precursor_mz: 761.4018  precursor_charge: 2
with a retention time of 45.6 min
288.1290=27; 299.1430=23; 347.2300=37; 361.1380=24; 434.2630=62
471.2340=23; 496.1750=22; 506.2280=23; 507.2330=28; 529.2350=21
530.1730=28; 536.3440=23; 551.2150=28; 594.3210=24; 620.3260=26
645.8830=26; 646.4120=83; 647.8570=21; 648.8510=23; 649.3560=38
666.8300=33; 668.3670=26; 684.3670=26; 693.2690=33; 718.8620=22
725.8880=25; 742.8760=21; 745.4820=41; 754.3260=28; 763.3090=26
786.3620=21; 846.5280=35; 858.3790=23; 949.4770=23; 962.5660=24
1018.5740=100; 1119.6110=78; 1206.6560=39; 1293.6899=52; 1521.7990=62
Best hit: DLSSTGDTVVISVTK
Estimated confidence: favoured, 75%
Also possible: something else, outside chance, 25%
Peak labels: y3 (347.2300), internal STGD (361.1380), y4 (434.2630), y6 (646.4120), y7 (745.4820), y8 (846.5280), b9-H2O (858.3790), y10 (1018.5740), y12 (1206.6560), y13 (1293.6899), p (1521.7990)

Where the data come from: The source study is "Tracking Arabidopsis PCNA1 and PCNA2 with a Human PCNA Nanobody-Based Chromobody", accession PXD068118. Sample from Arabidopsis thaliana. Proteins were digested with trypsin. Spectra from timsTOF Pro 2.